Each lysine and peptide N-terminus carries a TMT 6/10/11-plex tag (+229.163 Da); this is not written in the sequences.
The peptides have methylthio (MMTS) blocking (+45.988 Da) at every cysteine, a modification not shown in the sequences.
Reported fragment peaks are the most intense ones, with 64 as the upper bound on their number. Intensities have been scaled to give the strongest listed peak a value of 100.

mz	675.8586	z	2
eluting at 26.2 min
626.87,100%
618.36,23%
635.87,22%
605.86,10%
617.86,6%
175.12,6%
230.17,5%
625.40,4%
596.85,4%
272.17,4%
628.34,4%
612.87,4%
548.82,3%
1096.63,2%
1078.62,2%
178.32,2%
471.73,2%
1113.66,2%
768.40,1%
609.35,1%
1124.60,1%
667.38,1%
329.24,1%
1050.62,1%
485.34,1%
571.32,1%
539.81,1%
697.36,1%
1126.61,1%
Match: VRAS(ph)GPGLER, confident, 99%
Mods: phosphorylation on S4 | Elemental formula: C51[13C]4H97N17[15N]O19P | Precursor mass error: +0.5 ppm | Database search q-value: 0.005 | Neutral mass: 1349.703 Da | Order not fixed by the main ion series: A3-S4, P6-E9
Fragment ions:
626.87 → p-H3PO4 2+
175.12 → y1
230.17 → whole tag
625.40 → b4-H3PO4
628.34 → y6
1078.62 → b9-H3PO4
768.40 → y8-H3PO4
329.24 → b1
485.34 → b2
571.32 → y5
539.81 → b9-H3PO4 2+
697.36 → y7-H3PO4

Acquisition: The sample under study is from Mus musculus. Sample conditions: strain: C57BL/6J; material: quadriceps muscle; extract: TiO2 phosphopeptide enrichment (acetyl-lysine flow-through); sex: male; mixed groups: young, aged, aged + Corylin, pooled reference. Peptides were produced with trypsin as the protease. For these measurements the instrument was Orbitrap Fusion Lumos.